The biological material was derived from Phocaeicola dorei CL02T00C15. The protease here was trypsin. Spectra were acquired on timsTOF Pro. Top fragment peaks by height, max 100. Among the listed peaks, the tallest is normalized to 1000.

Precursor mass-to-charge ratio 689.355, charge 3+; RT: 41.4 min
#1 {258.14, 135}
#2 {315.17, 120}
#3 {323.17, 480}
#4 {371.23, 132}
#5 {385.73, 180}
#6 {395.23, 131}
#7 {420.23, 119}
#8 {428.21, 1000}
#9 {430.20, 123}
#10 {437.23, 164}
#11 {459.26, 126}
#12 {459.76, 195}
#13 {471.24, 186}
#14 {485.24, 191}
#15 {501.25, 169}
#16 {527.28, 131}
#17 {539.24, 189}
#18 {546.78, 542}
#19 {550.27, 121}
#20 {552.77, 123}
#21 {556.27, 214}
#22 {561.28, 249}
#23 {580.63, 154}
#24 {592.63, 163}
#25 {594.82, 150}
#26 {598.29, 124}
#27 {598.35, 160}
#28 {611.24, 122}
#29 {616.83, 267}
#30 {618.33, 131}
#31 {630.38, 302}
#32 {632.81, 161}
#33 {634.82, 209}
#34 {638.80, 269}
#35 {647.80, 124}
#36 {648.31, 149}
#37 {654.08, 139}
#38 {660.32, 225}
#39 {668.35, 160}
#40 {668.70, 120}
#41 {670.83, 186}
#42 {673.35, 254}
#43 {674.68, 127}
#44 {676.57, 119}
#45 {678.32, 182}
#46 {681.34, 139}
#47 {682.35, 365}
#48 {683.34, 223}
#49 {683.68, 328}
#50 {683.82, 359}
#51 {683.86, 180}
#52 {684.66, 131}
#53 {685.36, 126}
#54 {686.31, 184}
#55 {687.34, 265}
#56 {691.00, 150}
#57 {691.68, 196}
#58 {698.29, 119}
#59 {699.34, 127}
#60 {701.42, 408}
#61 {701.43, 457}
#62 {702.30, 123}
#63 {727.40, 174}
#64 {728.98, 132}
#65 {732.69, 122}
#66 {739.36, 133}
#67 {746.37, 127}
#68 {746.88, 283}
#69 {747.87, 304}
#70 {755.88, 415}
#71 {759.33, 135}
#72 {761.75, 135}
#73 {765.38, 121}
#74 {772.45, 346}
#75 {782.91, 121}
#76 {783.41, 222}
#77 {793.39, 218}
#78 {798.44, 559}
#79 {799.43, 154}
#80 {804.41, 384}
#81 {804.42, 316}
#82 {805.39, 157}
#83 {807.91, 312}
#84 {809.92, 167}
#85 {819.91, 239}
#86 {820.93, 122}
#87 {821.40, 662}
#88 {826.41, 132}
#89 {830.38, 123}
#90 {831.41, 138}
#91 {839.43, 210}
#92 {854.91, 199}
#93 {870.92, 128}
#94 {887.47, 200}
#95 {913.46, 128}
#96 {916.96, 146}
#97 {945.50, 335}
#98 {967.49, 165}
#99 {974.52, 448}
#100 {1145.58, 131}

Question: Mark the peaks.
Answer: y2-H2O = 258.14, b3 = 371.23, internal LNEA = 428.21, b9++ = 546.78, y10-NH3++ = 552.77, y10++ = 561.28, b5 = 598.35, y5 = 630.38, y11++ = 634.82, b11-H2O++ = 638.80, b11++ = 647.80, b11++ 13C = 648.31, precursor-H2O+++ = 683.34, precursor-NH3+++ = 683.68, y6 = 701.42, b6 = 727.40, y7 = 772.45, b7 = 798.44, y8 = 887.47, b8 = 945.50, y9 = 974.52

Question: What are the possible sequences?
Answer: IKELNEAFM[Oxidation]SDAALQIEK, very strong

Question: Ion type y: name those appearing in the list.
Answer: y5, y6, y7, y8, y9, y10 and y11.

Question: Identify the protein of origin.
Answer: Histone H1 (CE91St7_31590, A0A076J7J6), residues 8 to 25.

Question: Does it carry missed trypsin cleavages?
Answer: It contains 1, located after K2.